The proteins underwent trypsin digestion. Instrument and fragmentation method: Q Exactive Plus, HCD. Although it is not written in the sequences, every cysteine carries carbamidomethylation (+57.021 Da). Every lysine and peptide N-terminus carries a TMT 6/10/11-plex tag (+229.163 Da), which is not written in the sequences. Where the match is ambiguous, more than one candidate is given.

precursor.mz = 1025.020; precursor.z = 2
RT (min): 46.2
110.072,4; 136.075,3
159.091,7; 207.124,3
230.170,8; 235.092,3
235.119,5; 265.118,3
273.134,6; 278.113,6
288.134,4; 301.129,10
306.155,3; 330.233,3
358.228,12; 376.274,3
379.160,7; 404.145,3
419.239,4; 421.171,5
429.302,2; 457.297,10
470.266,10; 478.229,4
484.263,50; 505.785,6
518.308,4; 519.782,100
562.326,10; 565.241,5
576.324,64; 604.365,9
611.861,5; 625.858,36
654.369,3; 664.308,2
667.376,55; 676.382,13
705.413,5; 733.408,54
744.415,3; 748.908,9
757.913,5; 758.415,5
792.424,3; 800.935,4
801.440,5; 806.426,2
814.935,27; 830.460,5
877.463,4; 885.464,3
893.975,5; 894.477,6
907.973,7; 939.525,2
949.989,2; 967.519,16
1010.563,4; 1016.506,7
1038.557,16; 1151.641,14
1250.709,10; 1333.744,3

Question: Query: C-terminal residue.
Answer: D, that is, aspartate.

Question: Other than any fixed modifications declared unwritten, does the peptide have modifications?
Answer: Modifications to report: none.

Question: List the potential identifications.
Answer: QVFEPHAIVTYNWTD
Est. probability: 99%
Close rivals: nothing close

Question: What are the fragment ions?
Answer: 110.072 -> H immonium, 136.075 -> Y immonium, 159.091 -> W immonium, 207.124 -> int PH-CO, 230.170 -> tag ion, 235.092 -> y2, 235.119 -> int PH, 265.118 -> int TY, 273.134 -> int NW-CO, 278.113 -> int YN, 288.134 -> int WT, 301.129 -> int NW, 306.155 -> int PHA, 330.233 -> a1, 358.228 -> b1, 379.160 -> int TYN, 419.239 -> int PHAI, 421.171 -> y3, 429.302 -> a2, 457.297 -> b2, 478.229 -> int VTYN, 518.308 -> int PHAIV, 519.782 -> b7(2+), 565.241 -> int TYNW, 576.324 -> b8(2+), 604.365 -> b3, 625.858 -> b9(2+), 667.376 -> b10-H2O(2+), 676.382 -> b10(2+), 705.413 -> a4, 733.408 -> b4, 748.908 -> b11-H2O(2+), 757.913 -> b11(2+), 758.415 -> b11(2+) M+1, 806.426 -> b12-NH3(2+), 814.935 -> b12(2+), 830.460 -> b5, 907.973 -> b13(2+), 939.525 -> a6, 949.989 -> b14-NH3(2+), 967.519 -> b6, 1010.563 -> a7, 1016.506 -> precursor-NH3(2+), 1038.557 -> b7, 1151.641 -> b8, 1250.709 -> b9, 1333.744 -> b10-H2O

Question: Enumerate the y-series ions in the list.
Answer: y2 and y3.